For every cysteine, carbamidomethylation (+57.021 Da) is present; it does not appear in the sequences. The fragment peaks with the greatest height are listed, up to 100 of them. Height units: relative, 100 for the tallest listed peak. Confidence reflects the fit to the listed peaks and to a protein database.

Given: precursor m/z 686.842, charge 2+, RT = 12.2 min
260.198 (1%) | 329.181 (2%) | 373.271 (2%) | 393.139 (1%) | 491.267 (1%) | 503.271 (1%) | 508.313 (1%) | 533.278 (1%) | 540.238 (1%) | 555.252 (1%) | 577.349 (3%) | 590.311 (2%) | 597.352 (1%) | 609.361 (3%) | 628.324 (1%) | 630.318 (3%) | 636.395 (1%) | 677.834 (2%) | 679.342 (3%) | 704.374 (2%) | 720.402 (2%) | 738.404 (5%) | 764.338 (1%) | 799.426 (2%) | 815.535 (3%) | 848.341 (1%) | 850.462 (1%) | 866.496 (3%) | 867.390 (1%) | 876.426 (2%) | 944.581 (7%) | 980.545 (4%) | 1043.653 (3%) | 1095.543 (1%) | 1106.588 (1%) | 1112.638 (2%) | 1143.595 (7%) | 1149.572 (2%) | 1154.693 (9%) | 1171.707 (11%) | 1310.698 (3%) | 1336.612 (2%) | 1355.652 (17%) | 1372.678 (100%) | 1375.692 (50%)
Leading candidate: NDYNKETFTLK - fairly high
Matched intensity: 48%; Backbone bonds with an ion: 7 of 10; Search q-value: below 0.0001; From protein: Muskelin (Mkln1, O89050); Protein positions: 108-118; Observed mass: 1371.669 Da
Assigned peaks: 260.198 y(2), 393.139 b(3), 508.313 y(4), 609.361 y(5), 677.834 prec-H2O(2+), 720.402 y(6)-H2O, 738.404 y(6), 848.341 b(7)-NH3, 866.496 y(7), 980.545 y(8), 1143.595 y(9), 1372.678 prec

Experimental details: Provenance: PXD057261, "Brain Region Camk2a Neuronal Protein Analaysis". Origin (species): Mus musculus. enzyme=trypsin. Spectrometer: timsTOF Pro.